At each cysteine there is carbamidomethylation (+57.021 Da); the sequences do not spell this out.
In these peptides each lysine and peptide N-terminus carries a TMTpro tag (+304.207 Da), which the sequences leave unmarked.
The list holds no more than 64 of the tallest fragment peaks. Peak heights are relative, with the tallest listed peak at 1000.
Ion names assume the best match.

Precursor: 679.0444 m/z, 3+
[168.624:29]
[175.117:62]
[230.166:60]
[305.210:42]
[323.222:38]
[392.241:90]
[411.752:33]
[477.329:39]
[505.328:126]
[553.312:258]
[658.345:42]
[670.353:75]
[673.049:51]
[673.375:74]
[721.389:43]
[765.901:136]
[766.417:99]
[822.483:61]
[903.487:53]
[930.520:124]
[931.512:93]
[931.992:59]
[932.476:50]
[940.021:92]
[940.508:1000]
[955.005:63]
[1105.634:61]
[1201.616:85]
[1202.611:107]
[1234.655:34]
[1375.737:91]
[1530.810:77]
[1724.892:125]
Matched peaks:
175.117	y1+
411.752	y5++
1105.634	y8+
553.312	y8++
1234.655	y9+
1530.810	y13+
765.901	y13++
392.241	b1+
505.328	b2+
930.520	b7+
477.329	a2+
673.049	precursor-H2O+++
673.375	precursor-NH3+++
305.210	whole tag
Possible peptides:
  SIPAGAEPGEKGSAR (0.90)
Formula: C75[13C]14H149N21[15N]4O28 | Calculated monoisotopic mass: 2034.1355 Da | Precursor error: -11.8 ppm | Explained intensity: 35% | Cleavages seen: 6 of 14 | Source protein: Jupiter microtubule associated homolog 2 (JPT2, Q9H910) | Position in protein: 132-146 | Protein's organism: Homo sapiens | Neutral mass: 2034.111 Da | Residues the ladder does not order: P3-A6, P8-E10, K11-A14

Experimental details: Organisms in this study: Homo sapiens and Bos taurus. Recorded for this sample: strain: Expi293; material: cell line tryptic peptides; treatment: Tris quench. Digest: trypsin. Mass spectrometer Orbitrap Ascend, fragmentation HCD.